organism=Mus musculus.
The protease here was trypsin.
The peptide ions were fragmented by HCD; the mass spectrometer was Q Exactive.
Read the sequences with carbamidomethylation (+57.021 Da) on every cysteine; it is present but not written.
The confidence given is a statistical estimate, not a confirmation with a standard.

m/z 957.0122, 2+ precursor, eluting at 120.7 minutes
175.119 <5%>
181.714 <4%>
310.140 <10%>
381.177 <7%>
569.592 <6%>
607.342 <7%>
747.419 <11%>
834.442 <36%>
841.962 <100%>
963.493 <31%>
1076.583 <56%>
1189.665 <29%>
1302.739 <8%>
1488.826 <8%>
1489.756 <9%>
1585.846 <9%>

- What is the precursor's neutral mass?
  Neutral mass: 1912.010 Da; formula: (m/z − 1.00728) × 2.

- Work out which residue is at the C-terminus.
  That is arginine (R).

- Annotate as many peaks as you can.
  175.12: y1, 310.14: b3-H2O, 381.18: int. PPDA, 747.42: y6, 834.44: y7, 841.96: y15++, 963.49: y8, 1076.58: y9, 1189.67: y10, 1302.74: y11, 1488.83: y13, 1585.85: y14

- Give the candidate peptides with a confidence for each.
  * ETPPDALILESPFTNIR - secure

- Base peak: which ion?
  Peak at m/z 841.962, assigned y15++: the last 15 residues (PPDALILESPFTNIR), charge 2+.

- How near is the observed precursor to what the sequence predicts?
  The mass error is +8.2 ppm, as the calculated m/z is 957.0044.

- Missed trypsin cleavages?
  Missed cleavages: none.

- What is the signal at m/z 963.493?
  m/z 963.493 is due to y8, that is, the last 8 residues (ESPFTNIR), charge 1+.